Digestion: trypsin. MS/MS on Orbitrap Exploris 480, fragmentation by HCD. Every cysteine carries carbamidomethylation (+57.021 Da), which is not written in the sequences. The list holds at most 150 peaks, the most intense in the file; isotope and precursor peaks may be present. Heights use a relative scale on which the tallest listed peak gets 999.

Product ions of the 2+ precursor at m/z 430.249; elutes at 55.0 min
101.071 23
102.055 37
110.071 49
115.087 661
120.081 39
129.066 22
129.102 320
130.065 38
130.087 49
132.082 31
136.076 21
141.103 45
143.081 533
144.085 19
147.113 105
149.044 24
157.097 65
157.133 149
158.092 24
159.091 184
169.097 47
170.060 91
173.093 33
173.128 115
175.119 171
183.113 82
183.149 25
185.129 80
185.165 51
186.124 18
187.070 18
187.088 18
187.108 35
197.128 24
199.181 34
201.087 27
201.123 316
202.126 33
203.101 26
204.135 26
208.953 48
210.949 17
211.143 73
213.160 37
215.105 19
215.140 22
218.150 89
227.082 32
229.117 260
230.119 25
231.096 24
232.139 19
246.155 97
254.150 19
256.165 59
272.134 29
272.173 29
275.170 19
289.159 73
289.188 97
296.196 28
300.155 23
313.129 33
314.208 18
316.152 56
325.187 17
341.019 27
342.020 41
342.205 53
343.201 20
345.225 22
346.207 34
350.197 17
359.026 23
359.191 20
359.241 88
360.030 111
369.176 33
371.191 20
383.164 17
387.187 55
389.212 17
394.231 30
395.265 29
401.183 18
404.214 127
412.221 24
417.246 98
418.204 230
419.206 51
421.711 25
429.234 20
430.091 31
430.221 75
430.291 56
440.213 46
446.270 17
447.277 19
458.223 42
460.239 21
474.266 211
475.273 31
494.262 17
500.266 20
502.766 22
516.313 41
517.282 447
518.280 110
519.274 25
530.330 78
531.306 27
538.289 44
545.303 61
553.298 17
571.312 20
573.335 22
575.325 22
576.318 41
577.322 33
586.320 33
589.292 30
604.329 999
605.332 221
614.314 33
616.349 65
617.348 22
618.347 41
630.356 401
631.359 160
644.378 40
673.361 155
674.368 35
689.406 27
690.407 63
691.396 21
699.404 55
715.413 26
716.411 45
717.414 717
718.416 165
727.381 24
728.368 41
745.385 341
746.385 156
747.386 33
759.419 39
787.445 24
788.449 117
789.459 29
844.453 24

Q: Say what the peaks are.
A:
147.113  y1
218.150  y2
289.188  y3
404.214  y4
604.329  y6
717.414  y7
788.449  y8
143.081  b2
256.165  b3
343.201  b4
571.312  b6
129.102  y1-H2O
130.087  y1-NH3
201.123  y2-NH3
387.187  y4-NH3
586.320  y6-H2O
699.404  y7-H2O
325.187  b4-H2O
553.298  b6-H2O
115.087  a2
296.196  LSL-H2O internal
300.155  LDA internal
314.208  LSL internal
316.152  SLD internal
371.191  LDAA internal
429.234  LSLD internal
144.085  b2 iso1
202.126  y2-NH3 iso1
605.332  y6 iso1
718.416  y7 iso1
789.459  y8 iso1

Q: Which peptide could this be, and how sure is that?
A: AALSLDAAK (confidence 99%)

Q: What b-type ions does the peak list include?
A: b2, b3, b4 and b6.

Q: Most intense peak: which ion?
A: At m/z 604.329 the ion is y6, which denotes the last 6 residues (SLDAAK), charge 1+.